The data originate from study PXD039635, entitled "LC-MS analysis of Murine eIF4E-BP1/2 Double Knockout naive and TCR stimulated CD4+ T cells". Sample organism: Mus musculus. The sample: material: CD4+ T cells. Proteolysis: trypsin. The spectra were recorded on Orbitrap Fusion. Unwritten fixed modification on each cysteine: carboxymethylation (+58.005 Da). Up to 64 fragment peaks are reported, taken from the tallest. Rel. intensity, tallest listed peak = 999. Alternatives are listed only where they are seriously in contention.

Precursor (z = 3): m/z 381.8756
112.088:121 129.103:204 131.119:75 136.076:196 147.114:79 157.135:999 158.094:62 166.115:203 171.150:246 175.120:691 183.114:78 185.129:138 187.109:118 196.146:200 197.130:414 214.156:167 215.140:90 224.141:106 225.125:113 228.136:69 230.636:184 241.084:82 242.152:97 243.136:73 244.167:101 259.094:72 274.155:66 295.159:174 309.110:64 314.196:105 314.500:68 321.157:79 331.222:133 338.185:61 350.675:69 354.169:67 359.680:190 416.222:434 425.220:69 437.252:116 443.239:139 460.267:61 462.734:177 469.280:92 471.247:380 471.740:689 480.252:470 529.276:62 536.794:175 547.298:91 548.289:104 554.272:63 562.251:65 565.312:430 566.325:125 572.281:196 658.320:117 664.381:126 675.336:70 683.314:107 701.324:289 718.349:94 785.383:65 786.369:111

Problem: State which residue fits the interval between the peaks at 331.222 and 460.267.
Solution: That is a gap of 129.045, so it matches glutamate (E) (residue mass 129.043).

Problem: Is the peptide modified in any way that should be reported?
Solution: No, nothing to report.

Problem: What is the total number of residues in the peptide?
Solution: Length: 9 residues.

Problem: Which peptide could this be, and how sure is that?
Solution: {"ALQLEEERR": 0.99}

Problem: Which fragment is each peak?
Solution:
a2 157.14
y1 175.12
y7-NH3++ 471.74
y7++ 480.25
y6++ 416.22
y7-H2O++ 471.25
y5-NH3 701.32
y2++ 166.12
y4-NH3 572.28
y5++ 359.68
y3++ 230.64
y8++ 536.79
y4++ 295.16
internal LQ-CO 214.16
y3-NH3 443.24
b2 185.13
y2 331.22
imm R-NH3 112.09
internal LE-H2O 225.13
y2-NH3 314.20
internal LQ 242.15
y5 718.35
internal LE-CO 215.14
internal EE-H2O 241.08
internal LE 243.14
internal EE 259.09
y5-H2O++ 350.68
y1-NH3 158.09
y3 460.27

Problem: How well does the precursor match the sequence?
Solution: Calculated m/z 381.8754 implies an error of +0.5 ppm.

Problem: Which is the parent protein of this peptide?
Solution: Ezrin (Ezr, P26040), residues 372 to 380.

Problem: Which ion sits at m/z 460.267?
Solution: m/z 460.267 is identified as y3, representing the last 3 residues (ERR), charge 1+.

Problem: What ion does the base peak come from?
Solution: The signal at m/z 157.135 is annotated a2: the first 2 residues (AL), charge 1+, minus CO.